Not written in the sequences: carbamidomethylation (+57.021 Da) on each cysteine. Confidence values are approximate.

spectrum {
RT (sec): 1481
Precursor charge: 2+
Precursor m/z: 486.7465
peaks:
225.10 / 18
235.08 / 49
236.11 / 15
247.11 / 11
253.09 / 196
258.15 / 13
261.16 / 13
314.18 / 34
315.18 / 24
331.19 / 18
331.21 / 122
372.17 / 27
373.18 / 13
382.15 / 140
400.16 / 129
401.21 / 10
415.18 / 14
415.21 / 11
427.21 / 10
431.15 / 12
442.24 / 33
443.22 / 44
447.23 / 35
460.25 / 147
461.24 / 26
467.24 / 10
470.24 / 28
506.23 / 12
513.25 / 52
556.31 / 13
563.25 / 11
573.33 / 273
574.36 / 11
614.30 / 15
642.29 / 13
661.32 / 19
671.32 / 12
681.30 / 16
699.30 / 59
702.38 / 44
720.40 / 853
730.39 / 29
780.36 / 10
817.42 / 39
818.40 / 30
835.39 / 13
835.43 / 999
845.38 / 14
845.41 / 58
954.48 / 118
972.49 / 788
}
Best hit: HDFIEGVR
Confidence: very strong, 99%
Modified residues: none
Calculated mass: 971.4825 Da
Bond coverage: 6 of 7
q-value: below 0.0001
Source protein: 3-hydroxyisobutyryl-CoA hydrolase (CCNA_01414, A0A0H3C7V7)
Residues: 301-308
Measured neutral mass: 971.478 Da
Stretches of unproven order: V7-R8
Peaks accounted for: [(835.43, "y7"), (720.40, "y6"), (972.49, "precursor"), (573.33, "y5"), (253.09, "b2"), (460.25, "y4"), (382.15, "b3-H2O"), (400.16, "b3"), (331.21, "y3"), (699.30, "b6"), (513.25, "b4"), (235.08, "b2-H2O"), (443.22, "y4-NH3"), (702.38, "y6-H2O"), (817.42, "y7-H2O"), (314.18, "y3-NH3"), (442.24, "y4-H2O"), (818.40, "y7-NH3"), (372.17, "a3"), (225.10, "a2"), (681.30, "b6-H2O"), (556.31, "y5-NH3"), (642.29, "b5"), (261.16, "internal FI"), (671.32, "a6"), (780.36, "b7-H2O")]

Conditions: The sample was prepared from Caulobacter vibrioides NA1000. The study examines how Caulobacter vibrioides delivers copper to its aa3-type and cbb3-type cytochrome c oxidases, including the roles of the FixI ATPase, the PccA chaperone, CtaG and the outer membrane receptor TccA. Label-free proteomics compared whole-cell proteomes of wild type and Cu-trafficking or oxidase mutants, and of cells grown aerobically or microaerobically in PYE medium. Experimental condition: strain: NA1000; material: whole cells. Digestion of the proteins employed trypsin. Instrument used: timsTOF Pro.